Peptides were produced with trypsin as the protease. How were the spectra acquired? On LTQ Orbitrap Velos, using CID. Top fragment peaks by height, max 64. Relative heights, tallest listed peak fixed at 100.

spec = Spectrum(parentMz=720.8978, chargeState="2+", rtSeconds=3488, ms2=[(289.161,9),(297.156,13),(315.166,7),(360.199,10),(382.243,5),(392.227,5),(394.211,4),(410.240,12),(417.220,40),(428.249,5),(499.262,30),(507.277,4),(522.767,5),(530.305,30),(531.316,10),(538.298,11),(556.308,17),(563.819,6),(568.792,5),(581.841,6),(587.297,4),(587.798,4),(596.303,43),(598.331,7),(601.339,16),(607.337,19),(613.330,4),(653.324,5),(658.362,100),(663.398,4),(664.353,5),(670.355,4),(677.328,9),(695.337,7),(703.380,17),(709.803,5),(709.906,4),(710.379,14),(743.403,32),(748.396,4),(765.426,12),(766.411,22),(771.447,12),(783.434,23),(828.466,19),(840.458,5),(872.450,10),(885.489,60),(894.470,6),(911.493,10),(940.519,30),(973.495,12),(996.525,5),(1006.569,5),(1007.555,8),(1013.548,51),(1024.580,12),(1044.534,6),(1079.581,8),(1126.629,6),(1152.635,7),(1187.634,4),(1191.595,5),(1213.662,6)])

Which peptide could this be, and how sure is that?
INSIQGGIGAIQNR 99%

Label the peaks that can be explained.
289.161 y2
297.156 b3-18
315.166 b3
410.240 b4-18
417.220 y3
428.249 b4
507.277 y10^2
530.305 y4
538.298 b5-18
556.308 b5
563.819 y11^2
596.303 b6-17
598.331 y12-18^2
601.339 y5
607.337 y12^2
613.330 b6
653.324 b7-17
658.362 y6
664.353 y13^2
670.355 b7
765.426 b8-18
766.411 b8-17
771.447 y7
783.434 b8
828.466 y8
840.458 b9
885.489 y9
894.470 b10-17
911.493 b10
996.525 y10-17
1006.569 b11-18
1007.555 b11-17
1013.548 y10
1024.580 b11
1126.629 y11
1152.635 b12
1213.662 y12

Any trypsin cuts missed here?
It has none.